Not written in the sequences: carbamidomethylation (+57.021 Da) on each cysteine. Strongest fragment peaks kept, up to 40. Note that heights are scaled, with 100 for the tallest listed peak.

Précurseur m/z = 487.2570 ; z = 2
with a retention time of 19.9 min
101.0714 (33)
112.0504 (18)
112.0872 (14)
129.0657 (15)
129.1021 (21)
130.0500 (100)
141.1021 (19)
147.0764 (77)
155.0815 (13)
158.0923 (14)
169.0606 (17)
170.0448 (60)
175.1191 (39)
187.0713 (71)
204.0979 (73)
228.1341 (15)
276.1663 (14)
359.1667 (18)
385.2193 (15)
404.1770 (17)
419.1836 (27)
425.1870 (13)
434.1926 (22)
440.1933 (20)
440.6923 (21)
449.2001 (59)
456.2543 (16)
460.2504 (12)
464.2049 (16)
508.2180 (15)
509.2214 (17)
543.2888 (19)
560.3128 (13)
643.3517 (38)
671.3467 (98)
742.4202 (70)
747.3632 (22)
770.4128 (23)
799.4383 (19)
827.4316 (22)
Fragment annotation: imm Q 101.0714, imm R-NH3 112.0872, y1-H2O 129.0657, y1-NH3 130.0500, y1 147.0764, y2-NH3 187.0713, y2 204.0979, internal QV 228.1341, b3 385.2193, b4 456.2543, b5 543.2888, a6 643.3517, b6 671.3467, a7 742.4202, b7 770.4128, a8 799.4383, b8 827.4316
Candidates, best first:
* RVEASQVGQ (very strong, 99%)
Mods: none; Calculated mass: 972.4989 Da; Error: +0.6 ppm; Backbone bonds with an ion: 6 of 8; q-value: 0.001; Measured neutral mass: 972.499 Da; Cleavage: one end was not made by the enzyme; Order taken from the database: R1-E3

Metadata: Organism: Synechococcus elongatus PCC 7942 = FACHB-805. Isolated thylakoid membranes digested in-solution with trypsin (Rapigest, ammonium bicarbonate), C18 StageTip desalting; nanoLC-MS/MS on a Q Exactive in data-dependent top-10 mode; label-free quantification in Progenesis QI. Conditions of this sample: strain: PCC 7942; material: isolated thylakoid membranes; genotype: wild type; medium: BG11; treatment: growth light (40 µmol photons m-2 s-1); time: 14 days. The protein sample was treated with trypsin for digestion. Spectrometer: Q Exactive.